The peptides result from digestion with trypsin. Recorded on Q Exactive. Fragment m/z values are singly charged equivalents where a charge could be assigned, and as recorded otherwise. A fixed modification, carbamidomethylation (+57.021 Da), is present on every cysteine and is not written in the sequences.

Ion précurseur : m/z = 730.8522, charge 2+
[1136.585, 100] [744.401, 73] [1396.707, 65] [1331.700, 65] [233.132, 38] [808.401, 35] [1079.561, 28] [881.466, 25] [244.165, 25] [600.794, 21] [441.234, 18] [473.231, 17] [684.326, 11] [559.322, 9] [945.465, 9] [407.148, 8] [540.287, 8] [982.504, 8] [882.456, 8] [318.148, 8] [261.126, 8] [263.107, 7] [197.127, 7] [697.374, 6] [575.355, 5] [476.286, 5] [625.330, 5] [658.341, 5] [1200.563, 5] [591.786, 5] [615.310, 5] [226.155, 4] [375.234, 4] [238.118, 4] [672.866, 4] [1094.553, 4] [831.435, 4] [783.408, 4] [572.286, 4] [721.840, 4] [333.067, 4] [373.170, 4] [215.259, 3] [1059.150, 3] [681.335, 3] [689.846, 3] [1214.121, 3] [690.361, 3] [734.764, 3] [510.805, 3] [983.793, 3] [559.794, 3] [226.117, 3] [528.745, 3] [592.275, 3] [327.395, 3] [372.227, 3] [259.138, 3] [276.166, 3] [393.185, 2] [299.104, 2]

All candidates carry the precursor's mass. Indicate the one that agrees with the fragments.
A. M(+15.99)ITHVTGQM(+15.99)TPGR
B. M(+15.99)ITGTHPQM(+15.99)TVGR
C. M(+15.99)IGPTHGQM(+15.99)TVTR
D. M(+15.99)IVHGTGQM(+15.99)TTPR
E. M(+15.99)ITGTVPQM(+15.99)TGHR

C. Count the b and y ions that match: 3 for A, 3 for B, 11 for C, 3 for D and 4 for E.

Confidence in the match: high
Fragment annotation:
276.166 → y2
375.234 → y3
476.286 → y4
808.401 → y7
945.465 → y8
473.231 → y8++
572.286 → y10++
1200.563 → y11
600.794 → y11++
261.126 → b2
318.148 → b3
259.138 → y2-NH3
559.322 → y5-CH4SO
744.401 → y7-CH4SO
441.234 → y8-CH4SO++
982.504 → y9-CH4SO
1079.561 → y10-CH4SO
540.287 → y10-CH4SO++
1136.585 → y11-CH4SO
591.786 → y11-H2O++
592.275 → y11-NH3++
197.127 → b2-CH4SO
233.132 → a2
721.840 → parent-H2O++
393.185 → int(GPTH)